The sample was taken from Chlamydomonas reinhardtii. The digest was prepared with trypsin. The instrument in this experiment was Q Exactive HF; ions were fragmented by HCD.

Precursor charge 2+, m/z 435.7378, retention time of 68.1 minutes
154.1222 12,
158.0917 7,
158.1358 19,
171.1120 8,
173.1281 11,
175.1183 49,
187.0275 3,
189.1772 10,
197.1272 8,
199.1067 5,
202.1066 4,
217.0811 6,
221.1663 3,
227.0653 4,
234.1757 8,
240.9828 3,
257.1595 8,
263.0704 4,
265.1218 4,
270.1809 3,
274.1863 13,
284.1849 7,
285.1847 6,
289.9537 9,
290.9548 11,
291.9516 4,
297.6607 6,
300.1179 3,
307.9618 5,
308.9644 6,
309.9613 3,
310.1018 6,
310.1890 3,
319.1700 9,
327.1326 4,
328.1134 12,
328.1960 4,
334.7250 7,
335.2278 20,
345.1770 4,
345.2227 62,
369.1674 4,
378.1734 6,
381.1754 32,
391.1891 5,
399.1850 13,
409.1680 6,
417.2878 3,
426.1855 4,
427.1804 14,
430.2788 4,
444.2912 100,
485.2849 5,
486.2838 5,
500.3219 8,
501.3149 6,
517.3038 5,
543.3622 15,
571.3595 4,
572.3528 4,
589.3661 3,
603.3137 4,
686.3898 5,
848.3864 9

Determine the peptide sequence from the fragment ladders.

Precursor record: m/z 435.7378 | charge 2+ | neutral mass 869.461 Da.

y fragments, read from the C-terminus, starting with one water and one proton (19.018):
y1 175.1183: +156.1005 = R
y2 274.1863: +99.0680 = V
y3 345.2227: +71.0364 = A
y4 444.2912: +99.0685 = V
y5 543.3622: +99.0710 = V
From the last y ion to the intact peptide (MH+): 327.11 = unidentified residues

Here is the b series, read from the N-terminus and starting from a proton (1.007):
b(n) 227.0653: +226.0580 = unidentified residues
b(n) 328.1134: +101.0481 = T
b(n) 427.1804: +99.0670 = V

These singly charged ions give only part of the sequence: (226.0580 Da)TVVAVR.

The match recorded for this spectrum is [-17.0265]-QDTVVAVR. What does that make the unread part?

[-17.0265]-QD weighs 226.059, for the gap of 226.0580.
Total: 869.461 Da calculated, 869.461 Da from the precursor.

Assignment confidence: 99%
Ions assigned: y1-17 (158.0917), internal VA (171.1120), y1 (175.1183), internal DT (217.0811), b2 (227.0653), y2-17 (257.1595), internal VVA (270.1809), y2 (274.1863), a3 (300.1179), b3-18 (310.1018), b3 (328.1134), y3-17 (328.1960), y3 (345.2227), a4 (399.1850), b4-18 (409.1680), b4 (427.1804), y4 (444.2912), y5 (543.3622)